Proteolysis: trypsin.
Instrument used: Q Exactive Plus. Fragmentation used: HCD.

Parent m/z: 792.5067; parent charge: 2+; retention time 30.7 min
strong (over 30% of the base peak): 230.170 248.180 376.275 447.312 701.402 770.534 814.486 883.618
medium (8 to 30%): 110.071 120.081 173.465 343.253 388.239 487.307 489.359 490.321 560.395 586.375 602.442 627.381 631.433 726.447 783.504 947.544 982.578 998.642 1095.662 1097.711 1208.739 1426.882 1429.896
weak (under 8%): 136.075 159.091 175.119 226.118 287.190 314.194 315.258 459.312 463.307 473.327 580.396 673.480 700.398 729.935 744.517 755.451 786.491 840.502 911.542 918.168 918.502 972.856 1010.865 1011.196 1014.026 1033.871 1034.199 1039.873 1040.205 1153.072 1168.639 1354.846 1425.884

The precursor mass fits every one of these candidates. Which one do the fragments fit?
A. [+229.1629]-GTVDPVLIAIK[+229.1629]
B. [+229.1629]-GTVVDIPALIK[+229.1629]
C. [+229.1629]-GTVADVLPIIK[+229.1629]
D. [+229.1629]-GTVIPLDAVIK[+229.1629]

Answer: B
Series b and y, matched ions: 11 for A, 18 for B, 10 for C and 8 for D.

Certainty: very strong, 99%
Fragment matches: 230.170 (intact tag), 287.190 (b1), 376.275 (y1), 388.239 (b2), 459.312 (a3), 487.307 (b3), 489.359 (y2), 586.375 (b4), 602.442 (y3), 673.480 (y4), 701.402 (b5), 770.534 (y5), 783.504 (prec-H2O 2+), 786.491 (a6), 814.486 (b6), 883.618 (y6), 911.542 (b7), 982.578 (b8), 998.642 (y7), 1095.662 (b9), 1097.711 (y8), 1208.739 (b10)